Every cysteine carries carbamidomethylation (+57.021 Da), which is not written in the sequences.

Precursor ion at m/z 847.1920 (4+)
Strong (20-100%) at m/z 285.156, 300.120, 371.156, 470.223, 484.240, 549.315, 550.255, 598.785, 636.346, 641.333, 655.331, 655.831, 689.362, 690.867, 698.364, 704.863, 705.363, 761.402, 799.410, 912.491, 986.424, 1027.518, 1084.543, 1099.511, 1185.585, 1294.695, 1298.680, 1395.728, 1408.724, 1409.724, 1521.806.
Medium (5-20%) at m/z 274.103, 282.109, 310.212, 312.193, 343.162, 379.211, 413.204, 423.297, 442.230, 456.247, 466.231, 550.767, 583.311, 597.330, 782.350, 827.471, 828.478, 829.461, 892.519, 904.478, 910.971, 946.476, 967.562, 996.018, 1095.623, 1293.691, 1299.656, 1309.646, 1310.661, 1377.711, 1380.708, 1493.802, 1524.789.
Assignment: AMTFHGHGFLPLVLPSDAVPLTGDIYSGLGFR
P(correct): 99%
Modifications: none
Calculated monoisotopic mass: 3384.7329 Da
Mass error: +1.8 ppm
Observed mass: 3384.739 Da
Order not fixed by the main ion series: A1-H7, G8-F9, P15-D17, G28-L29, G30-R32
Identified fragments: 1395.728: y13, 799.410: y7, 1099.511: b10, 371.156: internal PSDA, 1084.543: y10, 1185.585: y11, 1521.806: b14, 705.363: b13++ isotope, 704.863: b13++, 655.831: b12++ isotope, 300.120: internal PSD, 912.491: y8, 636.346: y6, 655.331: b12++, 484.240: internal PLTGD, 1409.724: b13 isotope, 1408.724: b13, 698.364: y13++, 550.255: b10++, 598.785: b11++, 549.315: y5, 761.402: b14++, 1027.518: y9, 986.424: b9, 689.362: y13-H2O++, 641.333: y12-NH3++, 470.223: internal PSDAV, 1298.680: y12, 310.212: internal PLV, 946.476: b18++, 282.109: internal PSD-H2O, 1309.646: b12, 312.193: internal PLT, 379.211: y3, 1293.691: y25-H2O++, 910.971: b17++, 274.103: internal SDA, 423.297: internal LPLV, 1377.711: y13-H2O, 413.204: internal LPSD, 782.350: b7, 996.018: b19++, 1493.802: a14

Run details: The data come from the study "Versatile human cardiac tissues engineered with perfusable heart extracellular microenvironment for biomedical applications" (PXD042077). The sample was obtained from Sus scrofa domesticus. Conditions of this sample: material: decellularized heart extracellular matrix hydrogel. Enzyme: trypsin. Instrument = Q Exactive HF; fragmentation = HCD.